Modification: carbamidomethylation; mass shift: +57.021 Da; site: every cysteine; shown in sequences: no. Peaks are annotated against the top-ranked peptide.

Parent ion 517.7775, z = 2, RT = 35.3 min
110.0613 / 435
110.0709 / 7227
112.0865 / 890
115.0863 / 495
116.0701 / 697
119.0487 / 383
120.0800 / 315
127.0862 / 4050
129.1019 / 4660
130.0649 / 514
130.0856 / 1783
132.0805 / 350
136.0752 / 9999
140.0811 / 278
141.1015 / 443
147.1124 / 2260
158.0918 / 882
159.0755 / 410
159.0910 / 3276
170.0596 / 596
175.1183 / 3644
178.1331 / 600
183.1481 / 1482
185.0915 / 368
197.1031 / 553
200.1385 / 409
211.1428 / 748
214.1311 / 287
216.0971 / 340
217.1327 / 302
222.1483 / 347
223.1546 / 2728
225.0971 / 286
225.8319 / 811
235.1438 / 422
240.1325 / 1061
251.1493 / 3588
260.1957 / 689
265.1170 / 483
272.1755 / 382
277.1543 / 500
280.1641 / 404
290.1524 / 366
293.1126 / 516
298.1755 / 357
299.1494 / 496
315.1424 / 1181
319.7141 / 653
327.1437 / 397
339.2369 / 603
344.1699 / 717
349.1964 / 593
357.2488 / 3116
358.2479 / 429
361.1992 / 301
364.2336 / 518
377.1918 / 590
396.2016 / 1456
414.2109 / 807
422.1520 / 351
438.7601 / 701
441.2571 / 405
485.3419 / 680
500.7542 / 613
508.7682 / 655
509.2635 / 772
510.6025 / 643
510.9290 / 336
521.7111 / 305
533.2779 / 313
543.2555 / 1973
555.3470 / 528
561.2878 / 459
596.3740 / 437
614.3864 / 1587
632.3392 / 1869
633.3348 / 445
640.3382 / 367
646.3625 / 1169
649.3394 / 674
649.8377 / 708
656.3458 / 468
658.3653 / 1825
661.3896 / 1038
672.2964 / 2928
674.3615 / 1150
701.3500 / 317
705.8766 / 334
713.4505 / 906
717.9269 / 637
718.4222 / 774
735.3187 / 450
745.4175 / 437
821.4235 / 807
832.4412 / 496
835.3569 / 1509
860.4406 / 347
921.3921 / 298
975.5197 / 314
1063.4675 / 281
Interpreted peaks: none made
Top candidate: unknown
Neutral mass: 1033.540 Da

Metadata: The sample is from Homo sapiens. PBAF (expressed in Expi293F cells) mixed 1:1 with acetylated nucleosome plus ADP-BeF3, cross-linked with DSS, acetone precipitated, reduced, alkylated, trypsin digested, C18 desalted; EASY-nLC, Q Exactive DDA, pLink2 analysis. Sample conditions: strain: Expi293F; material: purified recombinant PBAF complex bound to acetylated nucleosome; treatment: DSS cross-linking with ADP-BeF3. Proteins were proteolysed with trypsin. Spectra were recorded on Q Exactive using HCD fragmentation.